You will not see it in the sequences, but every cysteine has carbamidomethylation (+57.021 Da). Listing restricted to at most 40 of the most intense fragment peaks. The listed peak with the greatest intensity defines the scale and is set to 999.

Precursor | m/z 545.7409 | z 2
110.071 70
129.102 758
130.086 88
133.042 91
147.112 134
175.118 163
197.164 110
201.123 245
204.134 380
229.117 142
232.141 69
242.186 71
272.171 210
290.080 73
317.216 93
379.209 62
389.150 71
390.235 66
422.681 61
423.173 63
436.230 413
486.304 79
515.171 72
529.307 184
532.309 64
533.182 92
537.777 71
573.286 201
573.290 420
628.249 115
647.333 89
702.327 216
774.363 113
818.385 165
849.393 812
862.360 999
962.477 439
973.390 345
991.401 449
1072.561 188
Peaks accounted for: 175.118 y1 +R, 232.141 y2 +G, 379.209 y3 +F, 436.230 y4 +G, 573.290 y5 +H, 702.327 y6 +E, 862.360 y7 +C, 991.401 y8 +E, 229.117 b2 +VE, 389.150 b3 +C, 422.681 y7-18^2, 423.173 y7-17^2, 973.390 y8-18, 201.123 a2, 290.080 int. EC, 110.071 imm. H, 133.042 imm. C(cam)
Match: VECEHGFGR
Estimated confidence: 0.99
Alternative assignments: none close
Modifications: only the fixed ones
Monoisotopic mass: 1089.4662 Da
Bond coverage: 8 of 8

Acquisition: The protease here was trypsin. Instrument | Orbitrap Fusion Lumos.